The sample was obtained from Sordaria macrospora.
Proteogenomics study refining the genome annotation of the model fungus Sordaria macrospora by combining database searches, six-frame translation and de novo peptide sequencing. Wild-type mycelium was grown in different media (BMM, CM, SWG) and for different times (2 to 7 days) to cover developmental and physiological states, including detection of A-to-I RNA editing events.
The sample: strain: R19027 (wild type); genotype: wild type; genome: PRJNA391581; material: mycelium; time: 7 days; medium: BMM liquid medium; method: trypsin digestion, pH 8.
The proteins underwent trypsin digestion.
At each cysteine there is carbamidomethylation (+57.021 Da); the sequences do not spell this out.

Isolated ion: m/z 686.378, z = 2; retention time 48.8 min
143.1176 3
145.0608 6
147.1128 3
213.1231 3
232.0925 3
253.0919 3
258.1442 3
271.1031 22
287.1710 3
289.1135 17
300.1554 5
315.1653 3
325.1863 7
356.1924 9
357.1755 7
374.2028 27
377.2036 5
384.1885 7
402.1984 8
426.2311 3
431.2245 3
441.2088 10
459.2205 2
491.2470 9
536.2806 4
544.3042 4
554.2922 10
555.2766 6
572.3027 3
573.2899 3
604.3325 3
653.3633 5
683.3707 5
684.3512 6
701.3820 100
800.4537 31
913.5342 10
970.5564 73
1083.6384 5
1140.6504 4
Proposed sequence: SGSGIGLVPLNTEK (0.99)
Intensity explained: 90%
Order not shown by the fragments: S1-G2, T12-E13
Peak annotations: {"b2": 145.0608, "y1": 147.1128, "b3": 232.0925, "y2-H2O": 258.1442, "b4-H2O": 271.1031, "b4": 289.1135, "internal GSGI": 315.1653, "internal PLN": 325.1863, "a5": 374.2028, "y3": 377.2036, "b5-H2O": 384.1885, "b5": 402.1984, "internal PLNT": 426.2311, "a6": 431.2245, "b6-H2O": 441.2088, "b6": 459.2205, "y4": 491.2470, "b7-H2O": 554.2922, "internal PLNTE": 555.2766, "b7": 572.3027, "y5": 604.3325, "b8-H2O": 653.3633, "y6-H2O": 683.3707, "y6-NH3": 684.3512, "y6": 701.3820, "y7": 800.4537, "y8": 913.5342, "y9": 970.5564, "y10": 1083.6384, "y11": 1140.6504}